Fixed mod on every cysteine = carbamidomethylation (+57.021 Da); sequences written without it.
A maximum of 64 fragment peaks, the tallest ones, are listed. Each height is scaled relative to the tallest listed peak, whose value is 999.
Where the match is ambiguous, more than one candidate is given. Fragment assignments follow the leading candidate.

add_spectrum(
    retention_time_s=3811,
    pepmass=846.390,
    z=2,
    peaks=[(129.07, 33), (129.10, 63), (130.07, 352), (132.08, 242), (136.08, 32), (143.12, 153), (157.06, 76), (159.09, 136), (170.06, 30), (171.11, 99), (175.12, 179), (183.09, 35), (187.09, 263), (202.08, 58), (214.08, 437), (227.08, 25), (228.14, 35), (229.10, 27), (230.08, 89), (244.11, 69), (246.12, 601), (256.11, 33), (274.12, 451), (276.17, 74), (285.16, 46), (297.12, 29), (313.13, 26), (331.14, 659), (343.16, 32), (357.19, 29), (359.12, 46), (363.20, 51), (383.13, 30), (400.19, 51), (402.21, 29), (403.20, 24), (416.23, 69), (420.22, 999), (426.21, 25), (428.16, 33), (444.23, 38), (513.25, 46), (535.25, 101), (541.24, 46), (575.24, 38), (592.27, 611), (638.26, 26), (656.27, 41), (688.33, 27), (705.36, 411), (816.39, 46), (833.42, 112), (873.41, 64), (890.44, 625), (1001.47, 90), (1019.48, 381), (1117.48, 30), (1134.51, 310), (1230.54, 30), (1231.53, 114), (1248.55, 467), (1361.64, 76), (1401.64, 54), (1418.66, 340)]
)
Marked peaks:
  175.12 y1
  276.17 y2
  363.20 y3
  420.22 y4
  535.25 y5
  592.27 y6
  705.36 y7
  833.42 y8
  890.44 y9
  1019.48 y10
  1134.51 y11
  1248.55 y12
  1361.64 y13
  1418.66 y14
  274.12 b2
  331.14 b3
  444.23 b4
  402.21 y4-H2O
  403.20 y4-NH3
  575.24 y6-NH3
  688.33 y7-NH3
  816.39 y8-NH3
  873.41 y9-NH3
  1001.47 y10-H2O
  1117.48 y11-NH3
  1230.54 y12-H2O
  1231.53 y12-NH3
  1401.64 y14-NH3
  256.11 b2-H2O
  313.13 b3-H2O
  426.21 b4-H2O
  541.24 b5-NH3
  656.27 b6-NH3
  246.12 a2
  416.23 a4
  143.12 GL-CO internal
  171.11 GL internal
  202.08 ND-CO internal
  228.14 LN internal
  230.08 ND internal
  244.11 WG internal
  285.16 GLN internal
  343.16 LND internal
  357.19 WGL internal
  359.12 NDE internal
  400.19 GLND internal
  159.09 imm(W)
Best candidate: SWGLNDEGQLGDGSTR
Match confidence: 0.99
Other possibilities: none
Modified residues: none; Molecular formula: C69H106N22O28; Calculated monoisotopic mass: 1690.7547 Da; Precursor neutral mass: 1690.765 Da; Order not fixed by the main ion series: S1-W2

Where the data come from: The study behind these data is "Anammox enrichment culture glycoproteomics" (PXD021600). The study's record names Candidatus Kuenenia stuttgartensis and Candidatus Brocadia sapporoensis. Sample conditions: material: enrichment culture biomass. The protease here was trypsin. The instrument in this experiment was Q Exactive; ions were fragmented by HCD.